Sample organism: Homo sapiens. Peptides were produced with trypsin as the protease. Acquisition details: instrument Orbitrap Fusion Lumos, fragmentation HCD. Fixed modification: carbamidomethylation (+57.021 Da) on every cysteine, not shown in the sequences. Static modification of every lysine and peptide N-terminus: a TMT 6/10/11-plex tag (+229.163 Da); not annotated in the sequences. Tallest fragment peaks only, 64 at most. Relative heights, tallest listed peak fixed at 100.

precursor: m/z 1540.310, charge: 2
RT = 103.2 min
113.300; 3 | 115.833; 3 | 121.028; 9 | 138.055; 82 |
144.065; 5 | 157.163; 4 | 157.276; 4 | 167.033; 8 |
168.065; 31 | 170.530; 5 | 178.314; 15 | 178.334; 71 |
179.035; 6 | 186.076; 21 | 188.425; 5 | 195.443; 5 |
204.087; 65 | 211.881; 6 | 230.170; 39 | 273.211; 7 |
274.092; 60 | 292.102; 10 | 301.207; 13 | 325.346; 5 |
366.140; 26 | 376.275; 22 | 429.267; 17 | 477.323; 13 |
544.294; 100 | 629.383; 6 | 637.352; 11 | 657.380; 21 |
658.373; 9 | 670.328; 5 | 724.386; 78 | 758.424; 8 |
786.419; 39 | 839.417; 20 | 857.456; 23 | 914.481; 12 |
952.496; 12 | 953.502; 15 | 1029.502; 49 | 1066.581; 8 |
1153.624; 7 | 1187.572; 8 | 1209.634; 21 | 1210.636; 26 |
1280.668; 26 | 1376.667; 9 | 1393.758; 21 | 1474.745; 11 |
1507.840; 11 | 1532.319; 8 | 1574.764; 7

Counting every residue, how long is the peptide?
Peptide length = 26 residues.

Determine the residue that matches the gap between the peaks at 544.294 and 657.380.
Here the gap is 113.086, a match for leucine or isoleucine (L/I) with its residue mass of 113.084.

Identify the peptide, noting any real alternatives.
AQDIEAGDGTTSVVIIAGSLLDSCTK (confidence 0.99)

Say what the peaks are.
376.275 [y1], 477.323 [y2], 637.352 [y3], 724.386 [y4], 839.417 [y5], 952.496 [y6], 1209.634 [y9], 1280.668 [y10], 1393.758 [y11], 301.207 [b1], 429.267 [b2], 544.294 [b3], 657.380 [b4], 786.419 [b5], 857.456 [b6], 914.481 [b7], 1029.502 [b8], 1187.572 [b10], 273.211 [a1], 629.383 [a4], 758.424 [a5], 230.170 [whole tag], 1210.636 [y9 isotope]

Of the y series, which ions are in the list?
y1, y2, y3, y4, y5, y6, y9, y10 and y11.

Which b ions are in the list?
b1, b2, b3, b4, b5, b6, b7, b8 and b10.

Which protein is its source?
T-complex protein 1 subunit delta (CCT4, P50991), residues 97 to 122.

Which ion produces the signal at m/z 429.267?
Assignment for m/z 429.267: b2, i.e. the first 2 residues (AQ), charge 1+.